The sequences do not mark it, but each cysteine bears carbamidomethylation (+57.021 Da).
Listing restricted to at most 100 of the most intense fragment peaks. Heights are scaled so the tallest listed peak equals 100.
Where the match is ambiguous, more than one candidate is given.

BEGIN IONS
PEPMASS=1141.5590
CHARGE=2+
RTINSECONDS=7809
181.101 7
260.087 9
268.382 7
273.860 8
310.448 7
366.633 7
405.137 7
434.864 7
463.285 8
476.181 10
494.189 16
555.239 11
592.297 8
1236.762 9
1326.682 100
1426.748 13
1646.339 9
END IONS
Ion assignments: 260.087 [b3]; 405.137 [b4-H2O]; 476.181 [b5-H2O]; 494.189 [b5]; 1326.682 [y12]
Leading candidate: DGSYAVTYVPLTAGMYTLTMK
Certainty: 60%
Next best: other, probability 40%

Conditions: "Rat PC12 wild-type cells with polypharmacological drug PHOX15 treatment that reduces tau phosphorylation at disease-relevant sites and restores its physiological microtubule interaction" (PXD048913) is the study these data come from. The sample derives from Rattus norvegicus. Proteolysis was carried out with trypsin. Data acquired on Q Exactive.